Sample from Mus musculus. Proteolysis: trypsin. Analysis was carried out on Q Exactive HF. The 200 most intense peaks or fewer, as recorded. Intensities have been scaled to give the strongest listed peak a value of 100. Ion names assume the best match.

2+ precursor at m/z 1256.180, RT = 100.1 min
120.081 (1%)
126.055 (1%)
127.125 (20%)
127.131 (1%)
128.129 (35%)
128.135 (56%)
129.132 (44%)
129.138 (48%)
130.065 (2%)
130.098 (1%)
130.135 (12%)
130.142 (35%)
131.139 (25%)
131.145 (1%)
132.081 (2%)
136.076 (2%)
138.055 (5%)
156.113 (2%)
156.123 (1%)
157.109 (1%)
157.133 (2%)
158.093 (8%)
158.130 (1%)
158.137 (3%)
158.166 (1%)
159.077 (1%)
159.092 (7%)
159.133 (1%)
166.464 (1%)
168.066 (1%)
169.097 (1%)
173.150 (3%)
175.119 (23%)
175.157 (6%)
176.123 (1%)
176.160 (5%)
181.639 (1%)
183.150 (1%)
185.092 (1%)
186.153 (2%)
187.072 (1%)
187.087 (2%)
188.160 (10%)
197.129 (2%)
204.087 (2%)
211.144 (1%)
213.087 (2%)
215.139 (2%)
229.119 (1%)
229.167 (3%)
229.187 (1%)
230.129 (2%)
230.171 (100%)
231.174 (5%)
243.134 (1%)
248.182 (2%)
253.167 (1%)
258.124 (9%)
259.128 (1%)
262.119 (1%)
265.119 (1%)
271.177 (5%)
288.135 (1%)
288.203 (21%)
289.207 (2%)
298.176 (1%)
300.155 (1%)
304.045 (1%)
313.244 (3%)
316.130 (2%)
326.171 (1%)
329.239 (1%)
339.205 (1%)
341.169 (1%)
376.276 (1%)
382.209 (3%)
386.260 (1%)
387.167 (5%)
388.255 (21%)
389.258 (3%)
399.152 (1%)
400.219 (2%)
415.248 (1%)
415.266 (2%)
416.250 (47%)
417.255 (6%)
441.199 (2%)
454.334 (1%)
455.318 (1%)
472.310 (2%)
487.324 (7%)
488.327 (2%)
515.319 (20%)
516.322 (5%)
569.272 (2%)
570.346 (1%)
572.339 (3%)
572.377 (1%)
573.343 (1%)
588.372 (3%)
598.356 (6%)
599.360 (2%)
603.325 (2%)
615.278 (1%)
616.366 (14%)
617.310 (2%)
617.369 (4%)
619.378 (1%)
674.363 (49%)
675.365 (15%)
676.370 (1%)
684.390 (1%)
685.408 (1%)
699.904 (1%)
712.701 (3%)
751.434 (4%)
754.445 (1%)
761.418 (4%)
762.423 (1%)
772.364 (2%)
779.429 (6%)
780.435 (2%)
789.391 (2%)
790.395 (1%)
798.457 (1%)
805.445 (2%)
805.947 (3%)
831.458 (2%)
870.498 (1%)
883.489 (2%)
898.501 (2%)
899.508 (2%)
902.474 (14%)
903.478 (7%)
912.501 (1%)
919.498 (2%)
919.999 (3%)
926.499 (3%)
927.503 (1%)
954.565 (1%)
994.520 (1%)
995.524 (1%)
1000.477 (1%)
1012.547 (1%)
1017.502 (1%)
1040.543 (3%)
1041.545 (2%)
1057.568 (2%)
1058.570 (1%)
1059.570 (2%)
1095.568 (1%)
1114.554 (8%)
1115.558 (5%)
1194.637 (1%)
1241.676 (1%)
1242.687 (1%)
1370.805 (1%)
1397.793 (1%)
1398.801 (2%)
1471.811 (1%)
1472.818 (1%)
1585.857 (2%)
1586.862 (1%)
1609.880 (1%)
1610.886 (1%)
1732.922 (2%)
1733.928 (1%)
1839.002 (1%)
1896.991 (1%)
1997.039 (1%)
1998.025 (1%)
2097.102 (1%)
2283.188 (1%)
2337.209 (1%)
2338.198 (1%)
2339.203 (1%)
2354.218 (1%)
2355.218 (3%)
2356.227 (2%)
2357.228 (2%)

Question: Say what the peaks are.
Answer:
175.119: y1
288.203: y2
603.325: y4
674.363: y5
789.391: y6
902.474: y7
1017.502: y8
1114.554: y9
1471.811: y10
1585.857: y11
1732.922: y12
1997.039: y14
416.250: b1
515.319: b2
616.366: b3
779.429: b4
926.499: b5
1040.543: b6
1397.793: b7
1609.880: b9
805.445: b9^2+
919.498: b11^2+
157.109: y1-H2O
158.093: y1-NH3
271.177: y2-NH3
400.219: y3-NH3
772.364: y6-NH3
1000.477: y8-NH3
598.356: b3-H2O
761.418: b4-H2O
388.255: a1
487.324: a2
588.372: a3
751.434: a4
898.501: a5
1012.547: a6
159.077: internal DA-CO
185.092: internal PD-CO
187.072: internal DA
213.087: internal PD
215.139: internal EL-CO
229.119: internal DI
230.129: internal AW-CO
243.134: internal EL
258.124: internal AW
262.119: internal FN
265.119: internal TY
288.135: internal WE-CO
300.155: internal IDA
316.130: internal WE
326.171: internal PDI
387.167: internal AWE
441.199: internal PDID
455.318: internal K(+229.16)P
472.310: internal NK(+229.16)
570.346: internal K(+229.16)PD
619.378: internal FNK(+229.16)
684.390: internal NK(+229.16)PD
120.081: F immonium
136.076: Y immonium
159.092: W immonium
230.171: cleaved tag
127.125: reporter ion
127.131: reporter ion
128.129: reporter ion
128.135: reporter ion
129.132: reporter ion
129.138: reporter ion
130.135: reporter ion
130.142: reporter ion
131.139: reporter ion
131.145: reporter ion
176.123: y1 M+1
231.174: cleaved tag M+1
259.128: internal AW M+1
289.207: y2 M+1
389.258: a1 M+1
417.255: b1 M+1
488.327: a2 M+1
516.322: b2 M+1
599.360: b3-H2O M+1
617.369: b3 M+1
675.365: y5 M+1
676.370: y5 M+2
762.423: b4-H2O M+1
780.435: b4 M+1
790.395: y6 M+1
805.947: b9^2+ M+1
899.508: a5 M+1
903.478: y7 M+1
919.999: b11^2+ M+1
927.503: b5 M+1
1041.545: b6 M+1
1115.558: y9 M+1
1472.818: y10 M+1
1586.862: y11 M+1
1610.886: b9 M+1
1733.928: y12 M+1

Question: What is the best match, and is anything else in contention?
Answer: (+229.16)-WVTYFNK(+229.16)PDIDAWELR, 99%

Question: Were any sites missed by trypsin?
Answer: None.

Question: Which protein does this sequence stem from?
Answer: Cytochrome c oxidase subunit 5A, mitochondrial (Cox5a, P12787), residues 52 to 67.

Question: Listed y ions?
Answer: y1, y2, y4, y5, y6, y7, y8, y9, y10, y11, y12 and y14.